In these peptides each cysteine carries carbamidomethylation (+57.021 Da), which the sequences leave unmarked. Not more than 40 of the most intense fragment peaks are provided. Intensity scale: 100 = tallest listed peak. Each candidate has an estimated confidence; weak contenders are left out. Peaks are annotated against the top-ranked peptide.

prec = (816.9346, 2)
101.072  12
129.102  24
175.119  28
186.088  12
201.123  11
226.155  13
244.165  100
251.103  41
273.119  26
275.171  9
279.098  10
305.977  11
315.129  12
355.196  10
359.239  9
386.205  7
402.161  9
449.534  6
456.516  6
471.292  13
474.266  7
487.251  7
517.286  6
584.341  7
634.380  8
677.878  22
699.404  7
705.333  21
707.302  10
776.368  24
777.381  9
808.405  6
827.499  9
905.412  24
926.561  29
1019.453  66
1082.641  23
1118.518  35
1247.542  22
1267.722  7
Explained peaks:
244.165  y2 +PK
471.292  y4 +VQ
699.404  y6 +LD
827.499  y7 +K
926.561  y8 +V
1082.641  y10 +GV
1267.722  y12 +GQ
634.380  y12^2
677.878  y13^2 +S
279.098  b2 +DY
707.302  b7
129.102  y1-18
226.155  y2-18
355.196  y3-17
251.103  a2
808.405  precursor-17^2
186.088  int GQ
273.119  int SGQ
101.072  immonium Q
Proposed sequence: DYSGQGVVKLDVQPK
Confidence: 0.99
PTMs: none; Elemental formula: C72H117N19O24; Monoisotopic mass: 1631.8519 Da; Cleavages seen: 8 of 14; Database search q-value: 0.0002; Taxon: Homo sapiens; Residues whose order the peaks leave open: D1-Y2, G4-Q5, G6-V7, L10-D11, V12-Q13, P14-K15
Probable co-eluting peptide: ISGQEVNEAACDIAR, charge 2, m/z 816.89; its peaks: y1 175.119, b2 201.123, y3 359.239, b4 386.205, y4 474.266, y6 705.333, y7 776.368, y8 905.412, y9 1019.453, y10 1118.518

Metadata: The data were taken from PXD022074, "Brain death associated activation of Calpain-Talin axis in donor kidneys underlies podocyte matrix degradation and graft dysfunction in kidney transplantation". The material is from Homo sapiens. The sample: run type: fraction series; material: kidney cortex biopsy, pooled; fraction: gel slice 12. Protein digestion was performed with trypsin. These spectra were measured on Q Exactive HF.